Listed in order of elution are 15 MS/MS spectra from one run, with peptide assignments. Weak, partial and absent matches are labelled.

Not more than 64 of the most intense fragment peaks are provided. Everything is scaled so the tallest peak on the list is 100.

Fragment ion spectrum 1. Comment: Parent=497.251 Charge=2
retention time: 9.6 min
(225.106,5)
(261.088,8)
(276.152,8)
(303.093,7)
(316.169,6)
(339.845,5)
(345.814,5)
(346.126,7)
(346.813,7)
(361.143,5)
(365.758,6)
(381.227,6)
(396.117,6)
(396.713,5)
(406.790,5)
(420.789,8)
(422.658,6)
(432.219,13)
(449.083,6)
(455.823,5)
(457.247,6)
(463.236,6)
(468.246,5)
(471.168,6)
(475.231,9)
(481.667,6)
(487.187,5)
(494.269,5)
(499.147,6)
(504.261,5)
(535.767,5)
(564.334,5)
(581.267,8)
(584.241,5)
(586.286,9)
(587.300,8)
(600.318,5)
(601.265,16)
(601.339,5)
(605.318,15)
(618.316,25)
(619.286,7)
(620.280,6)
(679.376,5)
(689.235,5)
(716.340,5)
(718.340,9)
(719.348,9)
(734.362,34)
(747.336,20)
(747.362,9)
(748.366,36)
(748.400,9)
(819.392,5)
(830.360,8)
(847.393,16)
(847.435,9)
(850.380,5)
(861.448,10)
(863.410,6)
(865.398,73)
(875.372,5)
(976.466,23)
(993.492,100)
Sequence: KMETEVQ[Deamidated]K
Reliability: 99%
Chemical formula: C41H72N10O16S
Calculated monoisotopic mass: 992.4848 Da
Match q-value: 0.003
From protein: Ribosome-recycling factor (frr, B8GWS0)
Location: 158-165
Order taken from the database: none
Annotated peaks:
993.492  parent
865.398  y(7)
734.362  y(6)
847.393  b(7)
601.265  b(5)-H2O
605.318  y(5)
718.340  b(6)
587.300  y(5)-H2O
276.152  y(2)
830.360  b(7)-NH3
619.286  b(5)
504.261  y(4)
819.392  a(7)
716.340  y(6)-H2O

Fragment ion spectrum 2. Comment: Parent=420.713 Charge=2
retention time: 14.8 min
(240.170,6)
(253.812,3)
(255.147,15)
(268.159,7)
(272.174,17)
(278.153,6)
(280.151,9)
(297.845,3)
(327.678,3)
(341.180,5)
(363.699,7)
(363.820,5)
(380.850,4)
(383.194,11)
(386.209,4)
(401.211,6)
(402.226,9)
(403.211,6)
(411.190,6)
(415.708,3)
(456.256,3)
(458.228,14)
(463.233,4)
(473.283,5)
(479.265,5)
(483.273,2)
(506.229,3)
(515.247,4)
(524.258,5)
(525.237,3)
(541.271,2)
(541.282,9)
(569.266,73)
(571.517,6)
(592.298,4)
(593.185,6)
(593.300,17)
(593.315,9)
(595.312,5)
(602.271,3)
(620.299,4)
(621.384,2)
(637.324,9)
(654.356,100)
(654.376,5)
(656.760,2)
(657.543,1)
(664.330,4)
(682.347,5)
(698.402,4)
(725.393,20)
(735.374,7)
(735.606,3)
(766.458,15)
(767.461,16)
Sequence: DALT[Dehydrated]GEPR
Reliability: 85%
Not ruled out: something else (15%)
Chemical formula: C35H57N11O13
Calculated monoisotopic mass: 839.4137 Da
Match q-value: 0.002
From protein: Thiol:disulfide interchange protein dsbA (CCNA_00379, A0A0H3C562)
Location: 82-89
Order taken from the database: P7-R8
Annotated peaks:
654.356  y(6)
569.266  b(6)
725.393  y(7)
272.174  y(2)
255.147  y(2)-NH3
458.228  y(4)
383.194  b(4)
637.324  y(6)-NH3
401.211  y(3)
327.678  y(6) 2+
541.271  y(5)

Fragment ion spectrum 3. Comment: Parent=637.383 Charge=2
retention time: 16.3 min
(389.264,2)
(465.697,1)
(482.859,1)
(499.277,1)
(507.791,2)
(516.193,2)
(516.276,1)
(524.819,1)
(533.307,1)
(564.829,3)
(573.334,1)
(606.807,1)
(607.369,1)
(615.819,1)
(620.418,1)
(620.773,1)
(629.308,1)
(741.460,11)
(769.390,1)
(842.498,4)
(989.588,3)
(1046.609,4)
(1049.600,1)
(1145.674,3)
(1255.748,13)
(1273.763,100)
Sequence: KVGFTPAK[Carbamidomethyl]QLK
Reliability: 70%
Not ruled out: something else (30%)
Annotated peaks:
1273.763  parent
741.460  y(6)
1046.609  y(9)
842.498  y(7)
564.829  y(10)-NH3 2+
989.588  y(8)
1145.674  y(10)
507.791  b(9) 2+
499.277  b(9)-NH3 2+
516.276  b(5)-NH3
573.334  y(10) 2+
533.307  b(5)

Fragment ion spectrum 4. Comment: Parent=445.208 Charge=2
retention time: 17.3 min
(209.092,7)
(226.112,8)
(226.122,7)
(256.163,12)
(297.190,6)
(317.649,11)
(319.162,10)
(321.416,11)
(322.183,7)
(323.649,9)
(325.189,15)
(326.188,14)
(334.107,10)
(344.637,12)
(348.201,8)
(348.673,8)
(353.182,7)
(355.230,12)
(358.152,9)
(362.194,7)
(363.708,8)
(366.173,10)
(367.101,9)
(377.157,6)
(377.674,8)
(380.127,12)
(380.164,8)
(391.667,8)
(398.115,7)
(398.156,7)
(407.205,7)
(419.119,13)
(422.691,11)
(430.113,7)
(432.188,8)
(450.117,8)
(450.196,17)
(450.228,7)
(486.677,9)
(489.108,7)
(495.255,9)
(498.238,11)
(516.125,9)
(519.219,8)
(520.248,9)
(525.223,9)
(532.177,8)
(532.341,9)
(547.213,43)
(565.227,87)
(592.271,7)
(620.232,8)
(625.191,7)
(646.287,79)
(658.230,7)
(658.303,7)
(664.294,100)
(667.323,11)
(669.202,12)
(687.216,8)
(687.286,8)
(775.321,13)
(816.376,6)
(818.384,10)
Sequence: GS[Dehydrated]VVDMDGK
Reliability: 55%
Not ruled out: GSVVD[Dehydrated]MDGK (25%); something else (20%)
From protein: Elongation factor P (efp, B8H1A0)
Location: 11-19
Annotated peaks for the leading candidate:
664.294  y(6)
565.227  y(5)
646.287  y(6)-H2O
547.213  y(5)-H2O
450.196  y(4)
325.189  b(4)
319.162  y(3)
323.649  y(6)-H2O 2+
432.188  y(4)-H2O
226.122  b(3)
297.190  a(4)

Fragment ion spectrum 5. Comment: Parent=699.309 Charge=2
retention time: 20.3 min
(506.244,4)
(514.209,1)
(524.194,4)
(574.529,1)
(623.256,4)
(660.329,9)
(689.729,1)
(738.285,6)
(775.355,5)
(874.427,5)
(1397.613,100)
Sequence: C[Pyro-carbamidomethyl]AATHVDPTSAER
Reliability: 35%
Not ruled out: something else (65%)
Annotated peaks:
1397.613  parent
660.329  y(6)
738.285  b(7)
775.355  y(7)
874.427  y(8)
524.194  b(5)
623.256  b(6)
506.244  y(9) 2+

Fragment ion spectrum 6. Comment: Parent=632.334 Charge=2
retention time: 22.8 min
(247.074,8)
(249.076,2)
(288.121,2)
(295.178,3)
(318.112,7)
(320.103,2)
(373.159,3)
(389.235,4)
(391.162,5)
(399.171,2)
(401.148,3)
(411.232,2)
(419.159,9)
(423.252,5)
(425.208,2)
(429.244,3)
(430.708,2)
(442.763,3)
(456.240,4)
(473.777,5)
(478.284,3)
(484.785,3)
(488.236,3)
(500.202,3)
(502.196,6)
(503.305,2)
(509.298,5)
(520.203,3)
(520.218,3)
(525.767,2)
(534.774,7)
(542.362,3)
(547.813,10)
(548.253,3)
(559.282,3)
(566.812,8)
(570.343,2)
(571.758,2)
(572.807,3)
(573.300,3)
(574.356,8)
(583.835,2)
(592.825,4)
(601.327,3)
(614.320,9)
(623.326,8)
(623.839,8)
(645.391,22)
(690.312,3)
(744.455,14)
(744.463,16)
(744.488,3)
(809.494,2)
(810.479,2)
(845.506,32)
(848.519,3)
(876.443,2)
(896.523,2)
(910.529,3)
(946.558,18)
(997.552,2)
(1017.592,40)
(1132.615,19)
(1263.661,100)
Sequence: MDATTVAK[Carbamidomethyl]LEK
Reliability: 75%
Not ruled out: something else (25%)
Annotated peaks:
1263.661  parent
1017.592  y(9)
845.506  y(7)
645.391  y(5)
1132.615  y(10)
946.558  y(8)
744.463  y(6)
419.159  b(4)
623.326  parent-H2O 2+
247.074  b(2)
574.356  y(4)
566.812  y(10) 2+
318.112  b(3)
502.196  b(5)-H2O
423.252  y(7) 2+
509.298  y(9) 2+
391.162  a(4)
473.777  y(8) 2+
389.235  y(3)
520.203  b(5)
401.148  b(4)-H2O
559.282  b(10) 2+
690.312  b(7)
288.121  int DAT

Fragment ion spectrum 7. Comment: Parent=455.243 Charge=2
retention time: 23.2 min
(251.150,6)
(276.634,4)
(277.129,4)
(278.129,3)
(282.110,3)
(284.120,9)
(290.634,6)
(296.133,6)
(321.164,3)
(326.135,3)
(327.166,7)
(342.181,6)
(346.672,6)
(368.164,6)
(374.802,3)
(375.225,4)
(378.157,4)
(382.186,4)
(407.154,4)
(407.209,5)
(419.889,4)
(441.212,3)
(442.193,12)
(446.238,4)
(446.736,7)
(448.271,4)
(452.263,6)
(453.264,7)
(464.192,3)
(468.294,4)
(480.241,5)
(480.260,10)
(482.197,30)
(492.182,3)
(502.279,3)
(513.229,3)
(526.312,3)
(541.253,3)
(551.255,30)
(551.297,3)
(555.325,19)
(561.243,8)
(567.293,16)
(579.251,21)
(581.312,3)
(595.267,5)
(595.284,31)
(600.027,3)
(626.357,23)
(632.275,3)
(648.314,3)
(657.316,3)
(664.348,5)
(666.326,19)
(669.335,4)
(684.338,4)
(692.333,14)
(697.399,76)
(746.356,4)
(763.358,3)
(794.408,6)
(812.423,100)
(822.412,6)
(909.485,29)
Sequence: PDAASHLAK
Reliability: 99%
Chemical formula: C39H64N12O13
Calculated monoisotopic mass: 908.4716 Da
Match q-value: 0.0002
From protein: 3-methylmercaptopropionyl-CoA dehydrogenase (CCNA_00078, A0A0H3C3Q3)
Location: 573-581
Order taken from the database: none
Annotated peaks:
812.423  y(8)
697.399  y(7)
551.255  a(6)
626.357  y(6)
579.251  b(6)
555.325  y(5)
692.333  b(7)
442.193  b(5)
284.120  b(3)
561.243  b(6)-H2O
446.736  parent-NH3 2+
251.150  int HL
296.133  int ASH
346.672  b(7) 2+
794.408  y(8)-H2O
468.294  y(4)
382.186  b(8) 2+
446.238  parent-H2O 2+
763.358  b(8)

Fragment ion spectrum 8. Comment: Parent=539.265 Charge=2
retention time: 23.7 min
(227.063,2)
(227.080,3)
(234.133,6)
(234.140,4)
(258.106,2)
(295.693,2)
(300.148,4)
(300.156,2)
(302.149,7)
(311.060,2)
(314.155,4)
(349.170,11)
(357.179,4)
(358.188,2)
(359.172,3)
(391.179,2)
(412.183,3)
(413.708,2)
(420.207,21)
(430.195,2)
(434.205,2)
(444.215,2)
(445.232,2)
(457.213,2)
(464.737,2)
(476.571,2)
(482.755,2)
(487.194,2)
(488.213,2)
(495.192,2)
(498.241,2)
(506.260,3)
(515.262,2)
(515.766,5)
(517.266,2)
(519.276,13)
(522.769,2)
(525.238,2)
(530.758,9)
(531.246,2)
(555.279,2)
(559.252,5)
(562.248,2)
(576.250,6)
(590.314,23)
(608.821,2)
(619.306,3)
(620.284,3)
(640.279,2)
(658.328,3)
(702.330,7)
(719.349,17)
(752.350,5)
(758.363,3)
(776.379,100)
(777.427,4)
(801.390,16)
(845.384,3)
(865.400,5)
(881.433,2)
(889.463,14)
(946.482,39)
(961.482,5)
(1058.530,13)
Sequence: MGIGEAVADSK
Reliability: 99%
Chemical formula: C44H76N12O17S
Calculated monoisotopic mass: 1076.5172 Da
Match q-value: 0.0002
From protein: Large ribosomal subunit protein uL5 (rplE, B8H4E6)
Location: 44-54
Order taken from the database: D9-K11
Annotated peaks:
776.379  y(8)
946.482  y(10)
590.314  y(6)
420.207  y(4)
719.349  y(7)
889.463  y(9)
519.276  y(5)
349.170  y(3)
530.758  parent-NH3 2+
702.330  y(7)-NH3
302.149  b(3)
559.252  b(6)
758.363  y(8)-H2O
359.172  b(4)
658.328  b(7)
258.106  int GEA
300.156  int IGE
464.737  y(10)-H2O 2+
445.232  y(9) 2+
488.213  b(5)

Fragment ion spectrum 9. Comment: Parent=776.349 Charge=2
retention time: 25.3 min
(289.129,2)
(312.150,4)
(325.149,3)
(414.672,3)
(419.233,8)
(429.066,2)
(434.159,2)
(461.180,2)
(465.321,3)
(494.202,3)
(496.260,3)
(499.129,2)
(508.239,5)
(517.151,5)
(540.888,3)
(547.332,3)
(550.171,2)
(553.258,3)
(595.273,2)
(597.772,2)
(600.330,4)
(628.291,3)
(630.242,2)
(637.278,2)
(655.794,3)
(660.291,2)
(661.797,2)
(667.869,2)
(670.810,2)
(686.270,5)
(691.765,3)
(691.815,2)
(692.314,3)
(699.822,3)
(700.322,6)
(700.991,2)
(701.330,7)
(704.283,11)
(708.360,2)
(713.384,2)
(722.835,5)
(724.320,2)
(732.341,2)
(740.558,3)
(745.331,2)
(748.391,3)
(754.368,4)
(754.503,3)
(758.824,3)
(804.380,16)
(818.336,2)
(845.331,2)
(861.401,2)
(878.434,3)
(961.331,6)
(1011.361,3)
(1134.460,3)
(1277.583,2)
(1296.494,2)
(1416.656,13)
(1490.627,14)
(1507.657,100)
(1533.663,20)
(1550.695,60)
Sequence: AYEEITNC[Carbamidomethyl]KPFR and an aluminium ion in place of three protons (+23.958 Da), position not fixed by the fragments
Reliability: 40%
Not ruled out: something else (60%)
Annotated peaks:
804.380  y(6)-NH3
419.233  y(3)
517.151  b(4)
547.332  y(4)
845.331  b(7)
630.242  b(5)

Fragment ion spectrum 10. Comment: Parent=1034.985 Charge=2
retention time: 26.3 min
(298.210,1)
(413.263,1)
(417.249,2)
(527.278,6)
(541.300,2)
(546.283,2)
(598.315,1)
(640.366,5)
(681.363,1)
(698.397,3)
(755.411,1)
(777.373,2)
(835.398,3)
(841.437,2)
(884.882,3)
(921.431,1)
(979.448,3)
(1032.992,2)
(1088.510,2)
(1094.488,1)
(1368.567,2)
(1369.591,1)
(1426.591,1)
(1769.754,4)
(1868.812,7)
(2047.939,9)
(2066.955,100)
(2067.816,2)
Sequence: LGLGADWAC[Carbamidomethyl]AFANDFDPVK as its M+2 isotope
Reliability: 30%
Not ruled out: LGLGADWAC[Carbamidomethyl]AFAN[Deamidated]DFDPVK as its M+1 isotope (15%); something else (55%)
Annotated peaks for the leading candidate:
2066.955  parent
527.278  b(6)

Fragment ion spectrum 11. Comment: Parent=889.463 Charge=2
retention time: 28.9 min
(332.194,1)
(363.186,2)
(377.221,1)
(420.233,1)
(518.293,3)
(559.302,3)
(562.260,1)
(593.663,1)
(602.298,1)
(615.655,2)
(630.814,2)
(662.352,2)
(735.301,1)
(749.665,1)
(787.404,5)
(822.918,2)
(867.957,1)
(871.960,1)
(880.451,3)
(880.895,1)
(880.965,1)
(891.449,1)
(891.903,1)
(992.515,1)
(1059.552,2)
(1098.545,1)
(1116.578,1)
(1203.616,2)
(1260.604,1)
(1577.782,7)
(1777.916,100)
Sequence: VTGFLGSGSK[Carbamidomethyl]PMPVSEK
Reliability: 75%
Not ruled out: something else (25%)
Annotated peaks:
1777.916  parent
1577.782  y(15)
787.404  y(7)
559.302  y(5)
518.293  b(5)
880.451  parent-H2O 2+
363.186  y(3)
1203.616  y(11)
662.352  b(7)
1059.552  y(9)
630.814  y(12) 2+
602.298  y(11) 2+
1116.578  y(10)
880.965  parent-NH3 2+
1098.545  y(10)-H2O
1260.604  y(12)

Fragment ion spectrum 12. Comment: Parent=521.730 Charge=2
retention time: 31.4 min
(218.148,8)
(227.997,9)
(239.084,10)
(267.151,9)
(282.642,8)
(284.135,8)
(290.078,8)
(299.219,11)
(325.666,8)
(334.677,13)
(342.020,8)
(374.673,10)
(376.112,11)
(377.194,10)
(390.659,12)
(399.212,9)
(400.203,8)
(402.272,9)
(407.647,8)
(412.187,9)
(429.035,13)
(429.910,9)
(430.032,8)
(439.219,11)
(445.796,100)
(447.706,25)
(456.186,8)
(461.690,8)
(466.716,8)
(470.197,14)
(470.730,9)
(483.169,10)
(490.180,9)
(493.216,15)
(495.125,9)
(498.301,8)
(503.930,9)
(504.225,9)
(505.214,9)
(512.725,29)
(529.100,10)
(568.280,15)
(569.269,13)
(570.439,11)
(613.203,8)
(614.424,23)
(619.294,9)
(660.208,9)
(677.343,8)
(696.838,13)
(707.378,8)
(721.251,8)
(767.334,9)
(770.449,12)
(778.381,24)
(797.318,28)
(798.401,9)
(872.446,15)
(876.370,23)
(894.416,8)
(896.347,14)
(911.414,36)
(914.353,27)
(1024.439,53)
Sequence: MDEVIAIAK plus an iron(III) ion in place of three protons (+52.911 Da), site not determined
Reliability: 90%
From protein: Aldehyde dehydrogenase (CCNA_00424, A0A0H3C6U9)
Location: 292-300
Annotated peaks:
911.414  y(8)
512.725  parent-H2O 2+
778.381  y(7)-H2O
614.424  y(6)
896.347  b(8)
429.035  b(3)
402.272  y(4)
218.148  y(2)

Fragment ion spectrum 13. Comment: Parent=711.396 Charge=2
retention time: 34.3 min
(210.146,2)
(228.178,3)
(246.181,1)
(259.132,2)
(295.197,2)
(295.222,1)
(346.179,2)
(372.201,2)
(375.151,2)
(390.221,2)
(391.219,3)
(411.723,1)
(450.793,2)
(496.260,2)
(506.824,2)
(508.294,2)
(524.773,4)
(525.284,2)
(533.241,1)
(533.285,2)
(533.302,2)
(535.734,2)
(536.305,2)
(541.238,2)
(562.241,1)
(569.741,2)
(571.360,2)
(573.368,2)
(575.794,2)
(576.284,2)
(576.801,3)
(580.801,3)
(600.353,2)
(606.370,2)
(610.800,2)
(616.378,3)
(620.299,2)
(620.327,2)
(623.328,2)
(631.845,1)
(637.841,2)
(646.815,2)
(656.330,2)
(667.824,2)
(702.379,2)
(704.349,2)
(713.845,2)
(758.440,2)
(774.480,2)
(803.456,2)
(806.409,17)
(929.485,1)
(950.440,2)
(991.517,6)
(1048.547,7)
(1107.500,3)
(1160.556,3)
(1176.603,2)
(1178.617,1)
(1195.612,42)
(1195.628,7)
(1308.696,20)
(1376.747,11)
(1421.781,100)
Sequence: ILFGK[Carbamidomethyl]WSGTEVK
Reliability: 90%
Chemical formula: C67H104N16O18
Calculated monoisotopic mass: 1420.7715 Da
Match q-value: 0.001
From protein: Co-chaperonin GroES (groES, B8H164)
Location: 65-76
Order taken from the database: G8-E10, V11-K12
Annotated peaks:
1421.781  parent
1195.612  y(10)
1308.696  y(11)
806.409  y(7)
1048.547  y(9)
991.517  y(8)
524.773  y(9) 2+
616.378  b(5)
533.285  y(5)
496.260  y(8) 2+
375.151  int SGTE
1176.603  b(10)
620.327  y(6)
702.379  parent-H2O 2+
929.485  b(8)-NH3
246.181  y(2)

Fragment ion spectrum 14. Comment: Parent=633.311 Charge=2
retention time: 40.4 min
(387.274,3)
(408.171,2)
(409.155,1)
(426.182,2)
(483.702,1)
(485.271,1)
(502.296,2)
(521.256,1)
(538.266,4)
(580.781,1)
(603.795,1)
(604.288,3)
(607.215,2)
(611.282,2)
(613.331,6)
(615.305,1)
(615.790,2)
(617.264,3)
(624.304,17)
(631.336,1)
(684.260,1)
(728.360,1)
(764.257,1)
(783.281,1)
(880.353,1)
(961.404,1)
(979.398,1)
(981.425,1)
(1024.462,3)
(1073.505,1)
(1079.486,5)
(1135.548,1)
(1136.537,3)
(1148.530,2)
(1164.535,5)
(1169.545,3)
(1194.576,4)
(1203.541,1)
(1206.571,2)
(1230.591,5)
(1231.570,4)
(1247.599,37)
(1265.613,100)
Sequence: QLLINEDVLR and an iron(III) ion in place of three protons (+52.911 Da), position not fixed by the fragments
Reliability: 40%
Not ruled out: something else (60%)
Annotated peaks:
1265.613  parent
624.304  parent-H2O 2+
387.274  y(3)
1024.462  y(8)
502.296  y(4)
1073.505  b(9)-H2O
684.260  y(5)
485.271  y(4)-NH3

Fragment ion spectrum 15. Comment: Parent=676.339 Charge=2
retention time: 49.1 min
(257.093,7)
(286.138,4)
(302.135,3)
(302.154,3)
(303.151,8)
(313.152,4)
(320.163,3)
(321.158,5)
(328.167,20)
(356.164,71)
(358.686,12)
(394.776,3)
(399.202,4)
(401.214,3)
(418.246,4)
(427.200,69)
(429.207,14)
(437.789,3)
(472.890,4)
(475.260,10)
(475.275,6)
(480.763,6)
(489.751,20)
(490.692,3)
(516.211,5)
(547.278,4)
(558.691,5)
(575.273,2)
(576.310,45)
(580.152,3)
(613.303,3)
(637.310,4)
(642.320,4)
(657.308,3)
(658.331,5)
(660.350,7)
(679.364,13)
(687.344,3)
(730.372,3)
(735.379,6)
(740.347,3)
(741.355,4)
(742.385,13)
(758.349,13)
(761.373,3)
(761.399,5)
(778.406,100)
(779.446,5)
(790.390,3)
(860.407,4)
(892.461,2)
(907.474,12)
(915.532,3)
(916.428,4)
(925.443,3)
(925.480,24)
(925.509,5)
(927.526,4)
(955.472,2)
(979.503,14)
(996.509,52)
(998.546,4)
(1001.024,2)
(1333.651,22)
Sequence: C[Pyro-carbamidomethyl]LVAFTTTGATAR
Reliability: 75%
Not ruled out: something else (25%)
Annotated peaks:
778.406  y(8)
356.164  b(3)
427.200  b(4)
996.509  y(10)
576.310  y(6)
925.480  y(9)
328.167  a(3)
489.751  y(10)-H2O 2+
758.349  b(7)-H2O
907.474  y(9)-H2O
475.260  y(5)
257.093  b(2)
399.202  a(4)
418.246  y(4)
916.428  b(9)-H2O
657.308  b(6)-H2O
401.214  y(4)-NH3
320.163  int AFT
761.373  y(8)-NH3

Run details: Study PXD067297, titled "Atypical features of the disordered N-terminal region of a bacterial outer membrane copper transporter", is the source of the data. Material from Caulobacter vibrioides NA1000 was analysed. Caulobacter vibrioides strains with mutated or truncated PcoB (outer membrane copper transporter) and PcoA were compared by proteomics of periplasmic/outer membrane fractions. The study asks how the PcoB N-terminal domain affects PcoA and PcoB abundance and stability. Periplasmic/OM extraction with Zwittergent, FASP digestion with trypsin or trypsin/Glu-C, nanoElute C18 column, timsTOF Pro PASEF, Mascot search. Digestion protease: trypsin. The experiment used timsTOF Pro as its mass spectrometer.